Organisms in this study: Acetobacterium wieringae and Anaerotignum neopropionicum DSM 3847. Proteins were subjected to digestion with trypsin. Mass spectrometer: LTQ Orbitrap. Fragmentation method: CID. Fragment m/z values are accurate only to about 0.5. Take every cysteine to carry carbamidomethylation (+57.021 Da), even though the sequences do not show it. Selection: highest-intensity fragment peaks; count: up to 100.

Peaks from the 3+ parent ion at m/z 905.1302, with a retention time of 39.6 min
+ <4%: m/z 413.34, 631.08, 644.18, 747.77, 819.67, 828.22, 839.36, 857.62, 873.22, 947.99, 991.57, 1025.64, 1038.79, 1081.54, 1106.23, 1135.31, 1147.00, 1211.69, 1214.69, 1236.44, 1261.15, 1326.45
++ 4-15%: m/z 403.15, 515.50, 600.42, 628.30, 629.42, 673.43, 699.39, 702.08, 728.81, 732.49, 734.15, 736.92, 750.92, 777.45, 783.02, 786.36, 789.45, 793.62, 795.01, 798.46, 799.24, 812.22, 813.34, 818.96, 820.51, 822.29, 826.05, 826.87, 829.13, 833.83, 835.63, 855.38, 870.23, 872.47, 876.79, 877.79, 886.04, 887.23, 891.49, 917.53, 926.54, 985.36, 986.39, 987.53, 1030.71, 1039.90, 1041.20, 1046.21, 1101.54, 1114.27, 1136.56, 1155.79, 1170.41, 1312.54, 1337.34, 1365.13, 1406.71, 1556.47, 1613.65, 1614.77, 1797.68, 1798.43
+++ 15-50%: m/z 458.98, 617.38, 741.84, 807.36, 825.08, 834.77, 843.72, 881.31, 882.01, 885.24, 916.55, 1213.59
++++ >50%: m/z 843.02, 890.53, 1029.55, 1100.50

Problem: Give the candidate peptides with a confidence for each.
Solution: NKISSVEDIQDGDVIAIPSDLTNGGR (prob. 0.99)

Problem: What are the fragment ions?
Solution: [(403.15, "y4"), (617.38, "y6"), (732.49, "y7"), (916.55, "y9"), (458.98, "y9++"), (1029.55, "y10"), (1100.50, "y11"), (1213.59, "y12"), (629.42, "b6"), (986.39, "b9"), (750.92, "b14++"), (1613.65, "b15"), (807.36, "b15++"), (843.02, "b16++"), (947.99, "b18++"), (991.57, "b19++"), (741.84, "b14-H2O++"), (798.46, "b15-H2O++"), (833.83, "b16-H2O++"), (890.53, "b17-H2O++"), (917.53, "y9 13C"), (987.53, "b9 13C"), (1030.71, "y10 13C"), (1101.54, "y11 13C"), (1214.69, "y12 13C"), (1614.77, "b15 13C")]

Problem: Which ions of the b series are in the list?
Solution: b6, b9, b14, b15, b16, b18 and b19.

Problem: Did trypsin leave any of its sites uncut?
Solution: n = 1; after K2.

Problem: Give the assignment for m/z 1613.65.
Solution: The m/z 1613.65 peak is b15, meaning the first 15 residues (NKISSVEDIQDGDVI), charge 1+.

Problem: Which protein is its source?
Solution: D-methionine-binding lipoprotein MetQ (metQ, A0A136WEB0, Anaerotignum neopropionicum), residues 133 to 158.